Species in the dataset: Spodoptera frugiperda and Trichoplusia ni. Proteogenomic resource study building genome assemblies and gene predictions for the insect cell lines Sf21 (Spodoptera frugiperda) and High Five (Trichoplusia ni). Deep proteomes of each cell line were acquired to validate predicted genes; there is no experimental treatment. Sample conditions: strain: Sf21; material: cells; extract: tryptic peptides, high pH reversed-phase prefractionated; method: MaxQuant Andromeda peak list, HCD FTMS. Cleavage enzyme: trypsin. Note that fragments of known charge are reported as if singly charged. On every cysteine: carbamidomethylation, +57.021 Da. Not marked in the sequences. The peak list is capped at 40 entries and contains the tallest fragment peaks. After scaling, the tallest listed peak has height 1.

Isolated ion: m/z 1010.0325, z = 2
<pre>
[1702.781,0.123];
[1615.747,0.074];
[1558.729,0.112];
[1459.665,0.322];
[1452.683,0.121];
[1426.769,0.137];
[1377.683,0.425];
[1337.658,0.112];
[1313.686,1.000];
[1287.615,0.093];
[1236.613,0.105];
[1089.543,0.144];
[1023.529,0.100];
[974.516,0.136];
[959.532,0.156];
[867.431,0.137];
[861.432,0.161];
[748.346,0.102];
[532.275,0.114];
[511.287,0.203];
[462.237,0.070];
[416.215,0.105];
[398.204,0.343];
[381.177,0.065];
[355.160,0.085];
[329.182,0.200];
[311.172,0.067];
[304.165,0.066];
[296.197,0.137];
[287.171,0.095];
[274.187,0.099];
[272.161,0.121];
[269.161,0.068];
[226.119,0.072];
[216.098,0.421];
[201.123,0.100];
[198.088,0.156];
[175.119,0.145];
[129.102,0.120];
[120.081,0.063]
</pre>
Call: SQLSIIPQEPVLFSGTM[Oxidation]R (prob. 0.90)
Modifications: oxidation on M17
Chemical formula: C89H147N23O28S
Monoisotopic mass: 2018.0507 Da
Error: -0.1 ppm
Bond coverage: 6 of 17
Stretches of unproven order: S1-Q2, P7-E9, P10-M17
Peak identities:
<pre>
[1702.781,0.123] [?];
[1615.747,0.074] [?];
[1558.729,0.112] [?];
[1459.665,0.322] [?];
[1452.683,0.121] [?];
[1426.769,0.137] [y13-CH4SO];
[1377.683,0.425] [y12];
[1337.658,0.112] [?];
[1313.686,1.000] [y12-CH4SO];
[1287.615,0.093] [?];
[1236.613,0.105] [?];
[1089.543,0.144] [?];
[1023.529,0.100] [y9];
[974.516,0.136] [?];
[959.532,0.156] [y9-CH4SO];
[867.431,0.137] [?];
[861.432,0.161] [?];
[748.346,0.102] [?];
[532.275,0.114] [?];
[511.287,0.203] [b5-H2O];
[462.237,0.070] [?];
[416.215,0.105] [b4];
[398.204,0.343] [b4-H2O];
[381.177,0.065] [?];
[355.160,0.085] [int. PQE];
[329.182,0.200] [b3];
[311.172,0.067] [b3-H2O];
[304.165,0.066] [?];
[296.197,0.137] [?];
[287.171,0.095] [?];
[274.187,0.099] [?];
[272.161,0.121] [?];
[269.161,0.068] [?];
[226.119,0.072] [?];
[216.098,0.421] [b2];
[201.123,0.100] [?];
[198.088,0.156] [b2-H2O];
[175.119,0.145] [y1];
[129.102,0.120] [?];
[120.081,0.063] [imm. F]
</pre>